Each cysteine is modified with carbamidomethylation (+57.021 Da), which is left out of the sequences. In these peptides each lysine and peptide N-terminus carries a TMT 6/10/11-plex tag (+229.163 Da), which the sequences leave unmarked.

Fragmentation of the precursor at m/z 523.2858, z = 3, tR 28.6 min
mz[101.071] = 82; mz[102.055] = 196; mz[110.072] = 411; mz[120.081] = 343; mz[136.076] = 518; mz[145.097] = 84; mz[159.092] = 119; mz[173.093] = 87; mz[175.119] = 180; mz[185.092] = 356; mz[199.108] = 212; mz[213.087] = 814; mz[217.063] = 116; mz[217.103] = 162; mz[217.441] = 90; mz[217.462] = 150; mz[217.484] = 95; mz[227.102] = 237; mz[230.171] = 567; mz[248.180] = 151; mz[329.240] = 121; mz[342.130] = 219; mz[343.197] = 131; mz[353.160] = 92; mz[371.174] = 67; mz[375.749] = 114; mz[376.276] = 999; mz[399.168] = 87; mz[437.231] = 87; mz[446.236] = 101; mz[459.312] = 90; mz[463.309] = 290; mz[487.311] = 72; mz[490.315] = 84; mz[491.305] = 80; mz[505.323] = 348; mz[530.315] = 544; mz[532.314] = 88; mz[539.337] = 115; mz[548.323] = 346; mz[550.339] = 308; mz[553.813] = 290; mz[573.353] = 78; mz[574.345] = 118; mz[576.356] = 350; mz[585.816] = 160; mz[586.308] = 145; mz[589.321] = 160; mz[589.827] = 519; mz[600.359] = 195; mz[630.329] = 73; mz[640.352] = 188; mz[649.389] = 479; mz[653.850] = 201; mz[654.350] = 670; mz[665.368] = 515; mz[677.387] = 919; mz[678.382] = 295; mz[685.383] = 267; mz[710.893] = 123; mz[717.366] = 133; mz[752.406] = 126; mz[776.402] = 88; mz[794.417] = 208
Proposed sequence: VSGGFPEDSSK (confidence 99%)
Modifications: only the fixed ones; Formula: C63[13C]8H112N14[15N]2O23; Monoisotopic mass: 1566.8295 Da; Error: +3.8 ppm; Intensity explained: 38%; Bond coverage: 8 of 10; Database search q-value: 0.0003; Organism: Rattus norvegicus; Observed mass: 1566.836 Da
Ion assignments: 376.276 = y1+ +K, 463.309 = y2+ +S, 550.339 = y3+ +S, 665.368 = y4+ +D, 794.417 = y5+ +E, 446.236 = y6++ +P, 329.240 = b1+ +V, 530.315 = b4+ +SGG, 677.387 = b5+ +F, 776.402 = y5-H2O+, 437.231 = y6-H2O++, 649.389 = a5+, 342.130 = PED internal, 102.055 = Imm-E, 120.081 = Imm-F, 230.171 = intact tag

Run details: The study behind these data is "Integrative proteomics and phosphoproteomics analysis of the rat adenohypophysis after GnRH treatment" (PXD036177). Species sampled: Rattus norvegicus. Sample details: material: adenohypophysis; multiplexed conditions: negative control and GnRH (gonadorelin) treated. The protease here was trypsin. Peptides were fragmented with HCD and the spectra were recorded on Q Exactive HF.